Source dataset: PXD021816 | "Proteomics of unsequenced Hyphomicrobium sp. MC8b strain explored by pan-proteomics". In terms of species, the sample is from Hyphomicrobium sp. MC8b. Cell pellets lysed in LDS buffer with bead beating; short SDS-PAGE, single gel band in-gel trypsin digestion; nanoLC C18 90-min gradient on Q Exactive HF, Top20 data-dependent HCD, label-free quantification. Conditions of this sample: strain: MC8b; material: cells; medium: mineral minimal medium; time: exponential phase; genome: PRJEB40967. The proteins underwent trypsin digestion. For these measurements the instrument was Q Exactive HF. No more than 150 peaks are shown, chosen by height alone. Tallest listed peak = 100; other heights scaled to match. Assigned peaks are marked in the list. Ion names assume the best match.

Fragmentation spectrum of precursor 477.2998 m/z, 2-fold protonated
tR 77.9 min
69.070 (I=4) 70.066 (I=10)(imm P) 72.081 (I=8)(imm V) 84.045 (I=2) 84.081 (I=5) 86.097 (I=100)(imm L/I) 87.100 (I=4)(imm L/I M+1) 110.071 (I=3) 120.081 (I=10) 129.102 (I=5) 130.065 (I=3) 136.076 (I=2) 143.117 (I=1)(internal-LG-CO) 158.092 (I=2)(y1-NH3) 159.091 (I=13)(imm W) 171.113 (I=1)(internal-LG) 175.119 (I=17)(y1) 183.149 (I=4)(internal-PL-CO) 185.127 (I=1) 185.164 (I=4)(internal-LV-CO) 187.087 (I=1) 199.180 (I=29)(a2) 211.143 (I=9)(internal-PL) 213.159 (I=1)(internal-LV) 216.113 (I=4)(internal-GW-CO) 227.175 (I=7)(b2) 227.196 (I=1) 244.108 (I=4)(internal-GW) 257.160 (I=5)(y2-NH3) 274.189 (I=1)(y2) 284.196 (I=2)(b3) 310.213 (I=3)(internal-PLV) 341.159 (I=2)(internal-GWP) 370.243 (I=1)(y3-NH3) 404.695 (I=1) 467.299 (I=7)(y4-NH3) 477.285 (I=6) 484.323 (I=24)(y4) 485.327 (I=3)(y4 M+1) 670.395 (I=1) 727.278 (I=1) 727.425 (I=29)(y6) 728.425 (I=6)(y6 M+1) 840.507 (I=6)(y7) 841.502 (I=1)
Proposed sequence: ILGWPLVR - 0.99
Calculated monoisotopic mass: 952.5858 Da
Matched intensity: 87%
Backbone bonds with an ion: 6 of 7
Measured neutral mass: 952.585 Da
Order taken from the database: P5-L6